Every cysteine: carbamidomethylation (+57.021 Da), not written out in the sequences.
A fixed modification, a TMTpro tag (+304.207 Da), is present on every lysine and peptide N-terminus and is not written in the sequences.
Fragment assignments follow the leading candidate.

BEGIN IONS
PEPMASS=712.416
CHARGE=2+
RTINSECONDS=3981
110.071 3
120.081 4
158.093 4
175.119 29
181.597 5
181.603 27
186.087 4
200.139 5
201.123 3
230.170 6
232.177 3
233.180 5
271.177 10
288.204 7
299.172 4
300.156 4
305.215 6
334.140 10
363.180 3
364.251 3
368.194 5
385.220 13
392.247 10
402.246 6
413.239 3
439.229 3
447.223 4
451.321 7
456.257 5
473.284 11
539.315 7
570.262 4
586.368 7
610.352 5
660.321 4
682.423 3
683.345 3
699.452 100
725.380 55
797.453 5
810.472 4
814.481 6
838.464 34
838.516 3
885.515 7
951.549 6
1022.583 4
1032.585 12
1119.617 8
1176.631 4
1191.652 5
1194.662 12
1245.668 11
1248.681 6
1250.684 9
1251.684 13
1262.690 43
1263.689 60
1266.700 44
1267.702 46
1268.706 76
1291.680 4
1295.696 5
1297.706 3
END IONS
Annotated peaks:
| m/z | ion |
|---|---|
| 120.081 | imm. F |
| 158.093 | y1-NH3 |
| 175.119 | y1 |
| 186.087 | int AN |
| 271.177 | y2-NH3 |
| 288.204 | y2 |
| 299.172 | int IAN |
| 300.156 | int ADL |
| 305.215 | whole tag |
| 334.140 | int FAD |
| 364.251 | a1 |
| 385.220 | y3-NH3 |
| 392.247 | b1 |
| 402.246 | y3 |
| 413.239 | int ADLI |
| 447.223 | int FADL |
| 456.257 | y4-NH3 |
| 473.284 | y4 |
| 539.315 | b2 |
| 586.368 | y5 |
| 610.352 | b3 |
| 682.423 | y6-NH3 |
| 699.452 | y6 |
| 725.380 | b4 |
| 797.453 | y7-NH3 |
| 810.472 | a5 |
| 814.481 | y7 |
| 838.464 | b5 |
| 885.515 | y8 |
| 951.549 | b6 |
| 1022.583 | b7 |
| 1032.585 | y9 |
Candidate: SFADLIANLR - confident
Modified residues: only the fixed ones; Chemical formula: C58[13C]7H107N15[15N]2O18; Share of listed intensity explained: 47%; Bonds covered: 9 of 9; Organism: Mus musculus; Precursor neutral mass: 1422.817 Da; Order not shown by the fragments: none

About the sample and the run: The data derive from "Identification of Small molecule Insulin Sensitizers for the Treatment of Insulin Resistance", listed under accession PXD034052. Species of origin: Mus musculus. Sample conditions: multiplex: pooled TMTpro-16plex channels of mixed experimental conditions. Proteins were proteolysed with trypsin. Which instrument and fragmentation? Orbitrap Eclipse and HCD.